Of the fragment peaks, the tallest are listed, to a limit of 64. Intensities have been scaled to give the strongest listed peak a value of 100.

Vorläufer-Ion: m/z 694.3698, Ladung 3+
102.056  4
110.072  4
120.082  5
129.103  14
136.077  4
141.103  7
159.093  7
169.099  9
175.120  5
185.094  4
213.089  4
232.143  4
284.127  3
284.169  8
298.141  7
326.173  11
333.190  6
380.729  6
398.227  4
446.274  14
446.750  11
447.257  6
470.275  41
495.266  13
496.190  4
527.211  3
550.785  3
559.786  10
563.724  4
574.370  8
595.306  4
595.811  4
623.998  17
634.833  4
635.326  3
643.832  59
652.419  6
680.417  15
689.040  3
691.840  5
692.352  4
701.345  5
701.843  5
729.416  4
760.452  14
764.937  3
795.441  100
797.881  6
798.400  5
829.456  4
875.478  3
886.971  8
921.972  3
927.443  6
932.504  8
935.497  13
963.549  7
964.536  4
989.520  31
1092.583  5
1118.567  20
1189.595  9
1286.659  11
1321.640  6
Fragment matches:
ion	m/z
b7	795.441
y12++	643.832
b4	470.275
y9	989.520
y10	1118.567
b6	680.417
y4	446.274
y6	760.452
y9++	495.266
int. PID	326.173
b8++	446.750
y12	1286.659
y10++	559.786
y11	1189.595
int. PA	169.099
y5	574.370
b5++	284.169
y8	932.504
Imm-W	159.093
int. PAE	298.141
int. PA-CO	141.103
a6	652.419
y6++	380.729
y3	333.190
b13	1321.640
y13++ M+1	701.843
y13++	701.345
b10	1092.583
y1	175.120
int. DP-CO	185.094
y2	232.143
Imm-E	102.056
int. DP	213.089
y11++ M+1	595.811
b7++	398.227
y12-H2O++	634.833
y11++	595.306
int. DPA	284.127
y7	875.478
y12-NH3++	635.326
y10-H2O++	550.785
int. PAEGGD	527.211
Best candidate: REALPIDPAEGGDWKLTGR (0.99)
Chemical formula: C91H145N27O29 | Monoisotopic mass: 2080.0702 Da | Mass error: +8.4 ppm | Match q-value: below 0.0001 | Precursor neutral mass: 2080.088 Da | Residues whose order the peaks leave open: R1-L4

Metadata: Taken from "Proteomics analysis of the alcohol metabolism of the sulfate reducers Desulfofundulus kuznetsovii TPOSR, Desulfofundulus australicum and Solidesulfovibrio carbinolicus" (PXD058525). Sample details: material: cells; genotype: wild type; treatment: electron donor: ethanol; dose: 20 mM; medium: sulfate basal medium with cobalt and vitamin B12; time: mid-exponential phase. Enzyme used for proteolysis: trypsin. The mass spectrometer used was Orbitrap Exploris 480, with HCD as the fragmentation method.